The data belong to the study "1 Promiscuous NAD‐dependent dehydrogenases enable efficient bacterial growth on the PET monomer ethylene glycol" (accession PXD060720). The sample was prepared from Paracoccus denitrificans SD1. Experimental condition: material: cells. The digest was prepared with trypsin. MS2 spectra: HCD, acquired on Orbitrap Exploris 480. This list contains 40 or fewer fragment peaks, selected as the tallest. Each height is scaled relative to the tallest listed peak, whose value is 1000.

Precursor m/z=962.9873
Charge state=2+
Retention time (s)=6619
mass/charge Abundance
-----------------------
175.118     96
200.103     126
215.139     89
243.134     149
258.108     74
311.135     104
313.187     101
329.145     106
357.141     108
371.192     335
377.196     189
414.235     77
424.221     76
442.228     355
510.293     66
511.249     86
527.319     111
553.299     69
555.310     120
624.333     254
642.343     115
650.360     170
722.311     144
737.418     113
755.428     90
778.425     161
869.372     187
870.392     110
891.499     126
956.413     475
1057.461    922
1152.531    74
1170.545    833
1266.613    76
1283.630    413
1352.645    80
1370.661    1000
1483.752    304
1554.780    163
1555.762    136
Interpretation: LEQALSLLTSFTEDMAR
Confidence: 0.99
Modifications: none
Error: -0.6 ppm
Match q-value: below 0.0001
Protein: Transcriptional regulator, GntR family (Pden_2475, A1B4W8)
Location: 88-104
Precursor neutral mass: 1923.960 Da
Residues the ladder does not order: L1-E2, T12-D14, M15-A16
Assigned peaks:
mz,ion
175.118,y1
377.196,y3
722.311,y6
869.372,y7
956.413,y8
1057.461,y9
1170.545,y10
1283.630,y11
1370.661,y12
1483.752,y13
1554.780,y14
243.134,b2
371.192,b3
442.228,b4
555.310,b5
642.343,b6
755.428,b7
1152.531,y10-H2O
1266.613,y11-NH3
1352.645,y12-H2O
424.221,b4-H2O
624.333,b6-H2O
737.418,b7-H2O
215.139,a2
414.235,a4
527.319,a5
200.103,int(QA)
258.108,int(EQ)
311.135,int(EQA-H2O)
313.187,int(QAL)
329.145,int(EQA)